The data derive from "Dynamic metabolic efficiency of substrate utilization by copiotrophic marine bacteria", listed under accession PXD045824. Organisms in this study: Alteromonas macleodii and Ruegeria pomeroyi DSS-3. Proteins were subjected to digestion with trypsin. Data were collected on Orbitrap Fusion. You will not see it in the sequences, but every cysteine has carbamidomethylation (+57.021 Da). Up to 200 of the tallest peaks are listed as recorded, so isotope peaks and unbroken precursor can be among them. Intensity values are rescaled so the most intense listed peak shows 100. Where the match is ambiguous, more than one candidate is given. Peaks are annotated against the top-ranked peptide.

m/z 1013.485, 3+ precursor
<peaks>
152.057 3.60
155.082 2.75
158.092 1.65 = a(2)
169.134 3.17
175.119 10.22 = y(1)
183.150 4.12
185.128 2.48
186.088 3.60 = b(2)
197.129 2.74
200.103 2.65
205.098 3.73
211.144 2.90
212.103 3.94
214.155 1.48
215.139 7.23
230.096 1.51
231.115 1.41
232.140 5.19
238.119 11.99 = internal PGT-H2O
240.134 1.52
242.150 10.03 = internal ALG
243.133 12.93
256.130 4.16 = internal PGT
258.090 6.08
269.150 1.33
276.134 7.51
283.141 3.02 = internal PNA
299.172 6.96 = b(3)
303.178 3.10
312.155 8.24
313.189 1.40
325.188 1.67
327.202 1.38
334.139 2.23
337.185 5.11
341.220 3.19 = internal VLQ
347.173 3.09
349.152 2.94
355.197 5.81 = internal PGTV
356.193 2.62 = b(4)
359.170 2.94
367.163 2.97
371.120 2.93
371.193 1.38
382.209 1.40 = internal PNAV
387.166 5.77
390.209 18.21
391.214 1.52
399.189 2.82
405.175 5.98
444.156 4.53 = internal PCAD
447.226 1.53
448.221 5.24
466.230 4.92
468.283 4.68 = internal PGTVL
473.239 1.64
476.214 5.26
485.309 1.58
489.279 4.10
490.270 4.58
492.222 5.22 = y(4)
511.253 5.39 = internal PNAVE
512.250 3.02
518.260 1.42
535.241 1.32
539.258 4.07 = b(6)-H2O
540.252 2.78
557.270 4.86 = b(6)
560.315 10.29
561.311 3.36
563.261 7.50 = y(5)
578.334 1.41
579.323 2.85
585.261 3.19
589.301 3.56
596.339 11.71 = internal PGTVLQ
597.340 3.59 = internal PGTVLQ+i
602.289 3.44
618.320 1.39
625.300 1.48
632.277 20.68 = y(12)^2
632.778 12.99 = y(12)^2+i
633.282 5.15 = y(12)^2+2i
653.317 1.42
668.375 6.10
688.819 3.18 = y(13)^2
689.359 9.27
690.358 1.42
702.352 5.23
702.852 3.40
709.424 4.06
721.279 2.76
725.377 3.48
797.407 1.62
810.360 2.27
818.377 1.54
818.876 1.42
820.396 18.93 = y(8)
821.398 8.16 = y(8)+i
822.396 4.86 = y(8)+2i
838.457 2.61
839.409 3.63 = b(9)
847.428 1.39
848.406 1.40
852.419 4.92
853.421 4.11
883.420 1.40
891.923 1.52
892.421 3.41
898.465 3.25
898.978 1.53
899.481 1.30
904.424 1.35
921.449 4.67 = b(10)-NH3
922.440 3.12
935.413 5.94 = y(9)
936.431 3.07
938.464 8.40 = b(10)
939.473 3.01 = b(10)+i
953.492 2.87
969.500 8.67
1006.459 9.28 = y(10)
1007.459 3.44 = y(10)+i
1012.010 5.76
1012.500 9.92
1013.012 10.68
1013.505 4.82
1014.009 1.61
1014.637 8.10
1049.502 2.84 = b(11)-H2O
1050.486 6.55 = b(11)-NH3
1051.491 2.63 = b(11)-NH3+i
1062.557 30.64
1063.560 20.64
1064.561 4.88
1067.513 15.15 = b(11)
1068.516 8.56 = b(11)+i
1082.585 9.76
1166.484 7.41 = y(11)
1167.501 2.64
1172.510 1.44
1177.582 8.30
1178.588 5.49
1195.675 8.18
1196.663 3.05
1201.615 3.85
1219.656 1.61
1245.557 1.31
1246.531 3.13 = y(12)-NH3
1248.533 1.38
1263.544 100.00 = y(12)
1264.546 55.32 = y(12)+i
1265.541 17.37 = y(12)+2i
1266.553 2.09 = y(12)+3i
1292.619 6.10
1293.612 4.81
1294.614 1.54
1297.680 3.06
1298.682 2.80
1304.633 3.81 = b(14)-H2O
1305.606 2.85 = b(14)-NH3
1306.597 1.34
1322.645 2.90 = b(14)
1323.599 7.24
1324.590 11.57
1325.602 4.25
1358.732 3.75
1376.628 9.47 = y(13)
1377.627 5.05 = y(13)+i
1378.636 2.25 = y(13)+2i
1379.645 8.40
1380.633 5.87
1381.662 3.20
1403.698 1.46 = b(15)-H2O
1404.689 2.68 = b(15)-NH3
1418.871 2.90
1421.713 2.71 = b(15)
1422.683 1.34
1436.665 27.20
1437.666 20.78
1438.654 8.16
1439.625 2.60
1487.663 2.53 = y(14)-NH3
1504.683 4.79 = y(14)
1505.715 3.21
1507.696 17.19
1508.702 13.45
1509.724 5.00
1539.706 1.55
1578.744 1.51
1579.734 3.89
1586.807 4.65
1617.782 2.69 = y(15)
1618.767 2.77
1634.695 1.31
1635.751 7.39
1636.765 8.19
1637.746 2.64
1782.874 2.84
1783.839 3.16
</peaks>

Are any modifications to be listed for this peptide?
No, there is none to report.

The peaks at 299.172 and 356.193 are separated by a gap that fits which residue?
Taking the difference yields 57.021, in agreement with glycine (G), residue mass 57.021.

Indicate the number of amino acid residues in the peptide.
It contains 30 residues.

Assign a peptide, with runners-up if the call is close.
NALGSNPNAVEPGTVLQIPCADGSIAGMER
Confidence: good

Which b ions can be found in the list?
b2, b3, b4, b6, b9, b10, b11, b14 and b15.

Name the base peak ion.
mz=1263.544; ion=y(12); description=the last 12 residues (PCADGSIAGMER), charge 1+